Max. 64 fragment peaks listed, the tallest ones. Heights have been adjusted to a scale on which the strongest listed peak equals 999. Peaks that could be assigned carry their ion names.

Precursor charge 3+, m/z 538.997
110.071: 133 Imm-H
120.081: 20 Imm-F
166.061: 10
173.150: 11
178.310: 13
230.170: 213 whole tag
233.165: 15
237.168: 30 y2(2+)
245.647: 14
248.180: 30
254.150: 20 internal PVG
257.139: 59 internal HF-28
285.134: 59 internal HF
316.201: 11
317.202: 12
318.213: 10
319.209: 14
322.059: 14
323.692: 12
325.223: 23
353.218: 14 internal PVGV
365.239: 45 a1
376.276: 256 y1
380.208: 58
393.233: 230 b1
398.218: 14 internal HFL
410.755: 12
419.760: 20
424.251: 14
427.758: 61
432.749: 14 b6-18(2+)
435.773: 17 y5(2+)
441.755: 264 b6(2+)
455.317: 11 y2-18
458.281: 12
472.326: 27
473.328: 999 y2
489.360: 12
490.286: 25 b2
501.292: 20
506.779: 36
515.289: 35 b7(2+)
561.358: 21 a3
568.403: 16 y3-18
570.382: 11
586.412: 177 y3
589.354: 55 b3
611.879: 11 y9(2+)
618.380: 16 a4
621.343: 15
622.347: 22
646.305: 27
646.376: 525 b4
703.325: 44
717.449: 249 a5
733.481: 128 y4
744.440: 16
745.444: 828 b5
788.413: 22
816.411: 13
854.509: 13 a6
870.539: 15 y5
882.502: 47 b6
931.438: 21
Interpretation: (tmt)-YPVGVHFLPK(tmt) [99%]
Elemental formula: C74[13C]8H125N15[15N]2O16
Theoretical neutral mass: 1613.9699 Da
Explained intensity: 87%
Cleavages seen: 9 of 9
Precursor neutral mass: 1613.969 Da
Order taken from the database: none

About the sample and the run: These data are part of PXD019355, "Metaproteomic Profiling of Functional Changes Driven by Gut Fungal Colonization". Sampled organism(s): Mus musculus. Jejunal tissue lysed by bead-beating, trypsin digested, TMT 6-plex labelled, C18 nanoLC 120 min gradient, Orbitrap Fusion Lumos with MS2 and MS3 (SPS) acquisition. Conditions of this sample: material: jejunal tissue. Digestion: trypsin. Spectra from Orbitrap Fusion Lumos, fragmentation method HCD.